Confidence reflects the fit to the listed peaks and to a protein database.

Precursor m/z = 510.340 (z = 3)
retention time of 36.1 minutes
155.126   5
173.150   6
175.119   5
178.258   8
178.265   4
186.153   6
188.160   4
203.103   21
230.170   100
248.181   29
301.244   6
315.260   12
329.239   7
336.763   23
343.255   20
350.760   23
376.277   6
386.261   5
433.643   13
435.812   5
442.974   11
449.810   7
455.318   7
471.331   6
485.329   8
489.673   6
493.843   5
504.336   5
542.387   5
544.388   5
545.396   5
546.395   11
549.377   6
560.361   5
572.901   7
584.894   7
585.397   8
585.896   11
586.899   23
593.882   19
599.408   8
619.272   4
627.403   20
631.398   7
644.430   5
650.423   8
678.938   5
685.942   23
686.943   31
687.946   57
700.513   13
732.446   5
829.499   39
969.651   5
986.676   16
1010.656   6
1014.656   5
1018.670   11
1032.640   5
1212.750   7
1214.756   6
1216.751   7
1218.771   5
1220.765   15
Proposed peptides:
* (tmt)-LK(tmt)PTAK(tmt)PS (very high)
Elemental formula: C62[13C]12H128N13[15N]3O17
Cleavages seen: 6 of 7
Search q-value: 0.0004
From protein: Probable ATP-dependent RNA helicase DDX56 (Ddx56, G3HMB1)
Protein positions: 538-545
Residues whose order the peaks leave open: P7-S8
Assigned peaks: y2+ = 203.103; tag ion = 230.170; a1+ = 315.260; b1+ = 343.255; b2++ = 350.760; b4++ = 449.810; b5++ = 485.329; prec-H2O+++ = 504.336; y3+ = 560.361; y7++ = 593.882; int. K(tmt)PTA = 627.403; y4+ = 631.398; b2+ = 700.513; y5+ = 732.446; y6+ = 829.499; b5+ = 969.651

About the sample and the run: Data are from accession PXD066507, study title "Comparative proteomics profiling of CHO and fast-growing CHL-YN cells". The specimen is from Cricetulus griseus. Recorded for this sample: tmt channels: CHO-K1-IgG cells, CHL-YN-IgG cells, lung tissue (triplicates); fraction: 23. Proteins were proteolysed with trypsin. Fragmentation was carried out by HCD, with Orbitrap Fusion Lumos as the instrument.